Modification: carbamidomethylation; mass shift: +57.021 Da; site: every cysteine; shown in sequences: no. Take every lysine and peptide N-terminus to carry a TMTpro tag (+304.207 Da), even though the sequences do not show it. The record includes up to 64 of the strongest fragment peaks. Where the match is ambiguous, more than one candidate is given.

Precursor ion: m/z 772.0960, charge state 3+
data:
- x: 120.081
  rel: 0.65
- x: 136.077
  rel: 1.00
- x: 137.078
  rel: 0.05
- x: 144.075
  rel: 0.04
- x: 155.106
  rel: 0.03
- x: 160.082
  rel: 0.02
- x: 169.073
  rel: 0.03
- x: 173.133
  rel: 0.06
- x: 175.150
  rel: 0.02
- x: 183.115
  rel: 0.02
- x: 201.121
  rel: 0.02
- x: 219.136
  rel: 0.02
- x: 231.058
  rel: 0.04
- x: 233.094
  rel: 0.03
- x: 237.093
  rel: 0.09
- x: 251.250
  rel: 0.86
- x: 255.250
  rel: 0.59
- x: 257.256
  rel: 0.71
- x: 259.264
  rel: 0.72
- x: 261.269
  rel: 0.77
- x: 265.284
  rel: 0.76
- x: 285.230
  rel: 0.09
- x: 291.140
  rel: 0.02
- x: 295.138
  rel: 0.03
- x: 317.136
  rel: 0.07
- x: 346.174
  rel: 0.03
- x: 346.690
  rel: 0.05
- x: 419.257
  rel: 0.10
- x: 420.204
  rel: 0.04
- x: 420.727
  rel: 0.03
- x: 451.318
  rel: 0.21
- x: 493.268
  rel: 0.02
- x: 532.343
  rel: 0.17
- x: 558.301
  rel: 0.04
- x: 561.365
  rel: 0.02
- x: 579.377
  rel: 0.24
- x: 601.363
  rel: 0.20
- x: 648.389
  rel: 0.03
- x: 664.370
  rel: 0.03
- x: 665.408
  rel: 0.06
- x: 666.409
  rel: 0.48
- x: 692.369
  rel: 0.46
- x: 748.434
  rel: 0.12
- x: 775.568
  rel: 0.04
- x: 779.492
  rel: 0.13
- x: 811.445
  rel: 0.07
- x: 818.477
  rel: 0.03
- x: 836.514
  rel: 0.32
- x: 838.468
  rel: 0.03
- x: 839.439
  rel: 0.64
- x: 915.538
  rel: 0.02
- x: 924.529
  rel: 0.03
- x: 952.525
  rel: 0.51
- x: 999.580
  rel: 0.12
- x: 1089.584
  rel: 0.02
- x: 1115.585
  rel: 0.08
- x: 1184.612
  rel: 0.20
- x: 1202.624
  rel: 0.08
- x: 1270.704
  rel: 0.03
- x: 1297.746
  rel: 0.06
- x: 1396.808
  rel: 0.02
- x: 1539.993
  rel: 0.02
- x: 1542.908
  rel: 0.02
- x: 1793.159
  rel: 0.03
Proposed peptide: NLCFLYSLYGISQK, 0.99
Mods: only the fixed ones
Elemental formula: C95[13C]14H170N20[15N]4O28S
Theoretical neutral mass: 2313.2688 Da
Bond coverage: 13 of 13
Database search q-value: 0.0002
Neutral mass: 2313.266 Da
Assignments: immonium Y (136.077), immonium F (120.081), b4+ (839.439), b5+ (952.525), y3+ (666.409), b3+ (692.369), y5+ (836.514), y2+ (579.377), y1+ (451.318), b7-H2O+ (1184.612), b2+ (532.343), y4+ (779.492), y6+ (999.580), b1+ (419.257), b7+ (1202.624), b6+ (1115.585), a4+ (811.445), a3+ (664.370), a5+ (924.529), int(SL) (201.121), y2-H2O+ (561.365)

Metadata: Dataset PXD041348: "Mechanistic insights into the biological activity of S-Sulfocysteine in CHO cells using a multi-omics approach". The biological source of the sample is Cricetulus griseus. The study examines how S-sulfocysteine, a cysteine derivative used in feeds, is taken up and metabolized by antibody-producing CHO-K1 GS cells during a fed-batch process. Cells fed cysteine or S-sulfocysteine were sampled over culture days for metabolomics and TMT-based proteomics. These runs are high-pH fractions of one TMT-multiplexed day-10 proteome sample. Sample details: run type: fraction series; strain: CHO-K1 GS; material: cells; extract: tryptic peptides, high pH reversed-phase fraction; fraction: fraction 4. Enzyme: trypsin. Instrument of acquisition: timsTOF Pro.